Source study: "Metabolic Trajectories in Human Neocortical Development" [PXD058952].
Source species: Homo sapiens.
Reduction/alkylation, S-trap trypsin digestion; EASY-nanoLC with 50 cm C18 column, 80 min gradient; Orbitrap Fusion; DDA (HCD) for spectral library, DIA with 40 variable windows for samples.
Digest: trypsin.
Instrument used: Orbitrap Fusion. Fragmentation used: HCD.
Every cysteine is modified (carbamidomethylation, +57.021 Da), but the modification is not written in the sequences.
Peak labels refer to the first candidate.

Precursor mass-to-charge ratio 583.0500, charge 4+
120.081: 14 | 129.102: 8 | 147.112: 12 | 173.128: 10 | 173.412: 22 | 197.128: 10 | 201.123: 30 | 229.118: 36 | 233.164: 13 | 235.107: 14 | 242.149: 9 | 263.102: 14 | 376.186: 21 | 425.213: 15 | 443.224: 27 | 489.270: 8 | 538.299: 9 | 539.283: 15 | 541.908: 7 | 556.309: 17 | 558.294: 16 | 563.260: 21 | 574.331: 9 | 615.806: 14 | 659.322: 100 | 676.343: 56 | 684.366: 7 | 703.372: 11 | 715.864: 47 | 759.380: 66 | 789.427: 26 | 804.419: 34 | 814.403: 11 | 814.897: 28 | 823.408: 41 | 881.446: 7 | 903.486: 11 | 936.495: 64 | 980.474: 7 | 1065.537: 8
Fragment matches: {"y1-18": 129.10, "y1": 147.11, "internal IS-28": 173.13, "internal IS": 201.12, "b2": 242.15, "b4-18": 425.21, "b4": 443.22, "b5-18": 538.30, "b5-17": 539.28, "b5": 556.31, "y10^2": 558.29, "y11^2": 615.81, "y12^2": 659.32, "b6": 684.37, "y13^2": 715.86, "y14^2": 759.38, "y15-18^2": 814.40, "y15-17^2": 814.90, "y15^2": 823.41, "b8-18": 881.45}
Top hit: QISNLQQSISDAEQRGENALK (99%)
PTMs: none; Formula: C95H161N31O37; Precursor mass error: +1.7 ppm; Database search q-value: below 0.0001; Taxon: Homo sapiens
Another precursor seems to contribute: VEFILEQMR/2 at m/z 582.81, with b2 229.12, b3 376.19, b4 489.27, y4 563.26, y5 676.34, y6 789.43, y7 936.50, y8 1065.54